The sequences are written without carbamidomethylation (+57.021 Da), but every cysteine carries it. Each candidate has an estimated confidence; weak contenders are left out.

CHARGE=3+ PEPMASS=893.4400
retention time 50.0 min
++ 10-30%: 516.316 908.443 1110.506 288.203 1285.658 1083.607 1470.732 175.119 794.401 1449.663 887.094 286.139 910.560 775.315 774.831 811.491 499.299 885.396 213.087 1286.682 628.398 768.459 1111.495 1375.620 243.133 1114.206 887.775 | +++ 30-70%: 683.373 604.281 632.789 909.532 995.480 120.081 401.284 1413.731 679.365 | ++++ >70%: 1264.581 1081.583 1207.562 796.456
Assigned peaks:
120.081  F immonium
175.119  y1
213.087  int(PD)
286.139  b5++
288.203  y2
401.284  y3
516.316  y4
604.281  y10++
632.789  y11++
679.365  y5
794.401  y6
887.775  p-NH3+++
908.443  y7
995.480  y8
1110.506  y9
1207.562  y10
1264.581  y11
1286.682  b12
1375.620  y12-NH3
1449.663  y13
Proposed peptides:
1) (ac)-GEKDVIILGDFGQGPDSNDYDILR: confident, 98%
PTMs: acetylation on the N-terminus | Theoretical neutral mass: 2677.2871 Da | Bond coverage: 14 of 23 | Taxon: Homo sapiens | Residues whose order the peaks leave open: G1-V5, I6-F11

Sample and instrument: Biological source: Homo sapiens. Protease used: trypsin. Fragmentation used: HCD.